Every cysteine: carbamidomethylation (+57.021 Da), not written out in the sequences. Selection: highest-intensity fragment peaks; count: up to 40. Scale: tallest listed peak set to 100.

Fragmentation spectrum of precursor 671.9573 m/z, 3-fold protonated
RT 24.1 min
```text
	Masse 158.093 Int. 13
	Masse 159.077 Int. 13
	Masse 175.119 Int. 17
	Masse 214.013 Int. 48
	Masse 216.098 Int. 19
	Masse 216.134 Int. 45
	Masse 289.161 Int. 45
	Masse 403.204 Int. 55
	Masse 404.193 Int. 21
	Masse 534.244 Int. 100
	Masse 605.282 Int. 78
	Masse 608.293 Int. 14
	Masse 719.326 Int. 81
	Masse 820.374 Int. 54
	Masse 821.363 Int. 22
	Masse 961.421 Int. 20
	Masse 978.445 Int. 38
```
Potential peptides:
  SKQTNMCDAGTTNAMNGGR (0.99)
Mods: only the fixed ones
Chemical formula: C75H128N28O31S3
Monoisotopic mass: 2012.8462 Da
Error: +1.9 ppm
Explained intensity: 85%
Cleavages seen: 9 of 18
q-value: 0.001
Organism: Dreissena polymorpha
Order not fixed by the main ion series: S1-K2, Q3-A9, G10-T11
Fragment matches: y1 175.12; y3 289.16; y4 403.20; y5 534.24; y6 605.28; y7 719.33; y8 820.37; y10 978.45; b2 216.13; y1-NH3 158.09; y10-NH3 961.42; internal GT 159.08; internal TN 216.10

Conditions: Derived from Dreissena polymorpha. Proteolysis: trypsin. What were the spectra measured on? Q Exactive HF.